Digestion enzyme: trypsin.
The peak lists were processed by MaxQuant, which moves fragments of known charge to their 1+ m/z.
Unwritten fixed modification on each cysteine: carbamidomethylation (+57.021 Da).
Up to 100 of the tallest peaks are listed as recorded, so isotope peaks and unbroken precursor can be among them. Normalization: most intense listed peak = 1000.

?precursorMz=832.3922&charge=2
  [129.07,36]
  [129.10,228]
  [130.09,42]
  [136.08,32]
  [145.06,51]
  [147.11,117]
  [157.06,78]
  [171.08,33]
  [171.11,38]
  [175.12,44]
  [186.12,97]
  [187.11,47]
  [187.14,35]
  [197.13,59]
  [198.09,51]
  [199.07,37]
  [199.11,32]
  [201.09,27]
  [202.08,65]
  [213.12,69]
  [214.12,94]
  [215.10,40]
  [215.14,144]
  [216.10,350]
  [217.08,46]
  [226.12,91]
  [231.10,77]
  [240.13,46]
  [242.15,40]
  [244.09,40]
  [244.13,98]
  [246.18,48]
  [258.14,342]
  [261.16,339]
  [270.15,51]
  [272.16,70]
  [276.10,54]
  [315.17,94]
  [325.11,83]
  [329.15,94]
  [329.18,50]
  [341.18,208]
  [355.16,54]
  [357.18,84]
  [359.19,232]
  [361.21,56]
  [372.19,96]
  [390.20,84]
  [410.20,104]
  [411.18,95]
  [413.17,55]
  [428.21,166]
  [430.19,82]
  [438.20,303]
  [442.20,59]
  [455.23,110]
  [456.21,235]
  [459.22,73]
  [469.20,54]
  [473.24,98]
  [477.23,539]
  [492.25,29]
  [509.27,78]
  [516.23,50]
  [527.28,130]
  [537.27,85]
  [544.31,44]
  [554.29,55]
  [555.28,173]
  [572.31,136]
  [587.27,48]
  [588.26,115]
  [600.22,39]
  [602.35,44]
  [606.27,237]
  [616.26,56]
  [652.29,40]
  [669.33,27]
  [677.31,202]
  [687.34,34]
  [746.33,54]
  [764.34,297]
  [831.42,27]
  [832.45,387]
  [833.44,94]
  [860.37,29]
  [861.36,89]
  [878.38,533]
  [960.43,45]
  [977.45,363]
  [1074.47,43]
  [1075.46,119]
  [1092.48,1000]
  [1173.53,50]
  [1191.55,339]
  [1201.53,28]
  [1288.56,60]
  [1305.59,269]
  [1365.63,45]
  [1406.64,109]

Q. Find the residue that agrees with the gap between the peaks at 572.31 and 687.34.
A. A residue mass of 115.03, that of aspartate (D), matches the observed gap of 115.03.

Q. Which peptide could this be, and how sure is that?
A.
1. SGLTNVDVNSAESENK (99%)

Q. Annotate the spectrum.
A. 147.11 y(1), 261.16 y(2), 390.20 y(3), 477.23 y(4), 606.27 y(5), 677.31 y(6), 764.34 y(7), 878.38 y(8), 977.45 y(9), 1092.48 y(10), 1191.55 y(11), 1305.59 y(12), 1406.64 y(13), 145.06 b(2), 258.14 b(3), 359.19 b(4), 473.24 b(5), 572.31 b(6), 687.34 b(7), 129.10 y(1)-H2O, 130.09 y(1)-NH3, 244.13 y(2)-NH3, 372.19 y(3)-H2O, 459.22 y(4)-H2O, 588.26 y(5)-H2O, 746.33 y(7)-H2O, 860.37 y(8)-H2O, 861.36 y(8)-NH3, 960.43 y(9)-NH3, 1074.47 y(10)-H2O, 1075.46 y(10)-NH3, 1173.53 y(11)-H2O, 587.27 y(11)-H2O^2+, 1288.56 y(12)-NH3, 240.13 b(3)-H2O, 341.18 b(4)-H2O, 455.23 b(5)-H2O, 456.21 b(5)-NH3, 554.29 b(6)-H2O, 555.28 b(6)-NH3, 544.31 a(6), 171.11 internal GL, 186.12 internal NV-CO, 187.11 internal VD-CO, 187.14 internal LT-CO, 197.13 internal LT-H2O, 198.09 internal TN-H2O, 199.07 internal ES-H2O, 201.09 internal AE, 202.08 internal NS, 214.12 internal NV, 215.10 internal VD, 215.14 internal LT, 216.10 internal TN, 217.08 internal ES, 244.09 internal EN, 272.16 internal GLT, 315.17 internal TNV, 329.15 internal NVD, 329.18 internal LTN, 428.21 internal NVDV, 430.19 internal TNVD